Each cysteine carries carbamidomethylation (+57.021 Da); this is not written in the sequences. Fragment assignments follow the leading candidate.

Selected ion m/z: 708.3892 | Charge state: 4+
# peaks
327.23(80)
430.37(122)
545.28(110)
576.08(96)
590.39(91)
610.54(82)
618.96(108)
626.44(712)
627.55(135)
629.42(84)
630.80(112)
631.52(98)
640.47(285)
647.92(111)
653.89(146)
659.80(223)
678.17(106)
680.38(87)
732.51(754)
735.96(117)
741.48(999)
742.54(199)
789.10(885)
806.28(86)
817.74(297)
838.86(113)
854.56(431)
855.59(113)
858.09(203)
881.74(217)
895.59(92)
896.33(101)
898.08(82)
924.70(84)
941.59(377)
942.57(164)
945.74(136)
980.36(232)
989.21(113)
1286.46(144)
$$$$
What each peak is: {"430.37": "y4", "576.08": "b10 2+", "590.39": "b5-NH3 or y11-H2O 2+", "626.44": "y6", "627.55": "y6 iso1", "630.80": "b17 3+", "640.47": "b11 2+", "659.80": "b18 3+", "732.51": "b13 2+", "735.96": "b20 3+", "741.48": "y7", "742.54": "y7 iso1", "789.10": "b14 2+", "817.74": "b15 2+", "838.86": "b23 3+", "854.56": "y8", "855.59": "y8 iso1", "858.09": "b24 3+", "881.74": "b16 2+", "895.59": "b25 3+", "941.59": "y9", "942.57": "y9 iso1", "945.74": "b17 2+", "989.21": "b18 2+", "1286.46": "b24 2+"}
Best candidate: LREHAATLEEELALGQQSLDPVLGLK (confident, 99%)
Modified residues: none | Molecular formula: C124H208N34O41 | Precursor error: +1.4 ppm | Intensity explained: 82% | Bond coverage: 14 of 25 | Protein match: Protein O-linked-mannose beta-1,4-N-acetylglucosaminyltransferase 2 (Pomgnt2, Q8BW41) | Location: 25-50 | Precursor neutral mass: 2829.528 Da | Order taken from the database: L1-E10, L12-A13, P21-V22

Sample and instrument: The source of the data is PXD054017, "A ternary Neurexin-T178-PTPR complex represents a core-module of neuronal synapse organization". The study covers Mus musculus and Rattus norvegicus. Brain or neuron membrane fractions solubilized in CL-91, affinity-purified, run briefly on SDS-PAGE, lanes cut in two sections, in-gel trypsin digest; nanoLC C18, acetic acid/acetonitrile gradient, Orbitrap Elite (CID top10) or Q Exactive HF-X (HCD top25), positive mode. The digest was prepared with trypsin. Fragments were measured at unit resolution, so match them within 0.5 m/z.